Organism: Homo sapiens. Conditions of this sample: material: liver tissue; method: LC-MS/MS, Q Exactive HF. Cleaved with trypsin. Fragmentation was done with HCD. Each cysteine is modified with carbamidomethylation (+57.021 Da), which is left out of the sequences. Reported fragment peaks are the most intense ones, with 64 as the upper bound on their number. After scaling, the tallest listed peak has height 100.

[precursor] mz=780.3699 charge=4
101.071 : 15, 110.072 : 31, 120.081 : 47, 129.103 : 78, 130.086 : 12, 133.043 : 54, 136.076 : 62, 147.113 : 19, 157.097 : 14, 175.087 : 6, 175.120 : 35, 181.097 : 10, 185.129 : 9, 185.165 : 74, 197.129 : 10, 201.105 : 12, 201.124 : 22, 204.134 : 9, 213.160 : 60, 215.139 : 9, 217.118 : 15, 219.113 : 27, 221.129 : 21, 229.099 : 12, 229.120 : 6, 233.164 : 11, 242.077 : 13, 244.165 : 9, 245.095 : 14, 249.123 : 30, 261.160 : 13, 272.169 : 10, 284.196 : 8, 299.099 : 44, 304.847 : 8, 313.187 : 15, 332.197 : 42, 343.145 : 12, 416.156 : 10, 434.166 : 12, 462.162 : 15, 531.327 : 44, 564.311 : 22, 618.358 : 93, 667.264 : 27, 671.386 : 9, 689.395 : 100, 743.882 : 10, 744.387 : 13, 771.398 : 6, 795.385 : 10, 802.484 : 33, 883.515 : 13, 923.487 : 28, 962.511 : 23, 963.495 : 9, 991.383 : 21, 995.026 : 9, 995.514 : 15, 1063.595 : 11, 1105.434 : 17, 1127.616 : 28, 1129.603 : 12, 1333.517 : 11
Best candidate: VLADTYDSVYLHPNSYSCACLASGSVLR [90%]
Modifications: only the fixed ones
Elemental formula: C135H208N36O45S2
Theoretical neutral mass: 3117.4536 Da
Precursor error: -1.0 ppm
Intensity explained: 42%
Measured neutral mass: 3117.450 Da
Stretches of unproven order: V1-L2, D4-A19, G24-L27
Fragment annotation: 110.072 imm. H | 133.043 imm. C(cam) | 136.076 imm. Y | 175.120 y1 | 185.165 a2 | 213.160 b2 | 284.196 b3 | 531.327 y5 | 618.358 y6 | 671.386 y7-18 | 689.395 y7 | 802.484 y8 | 962.511 y9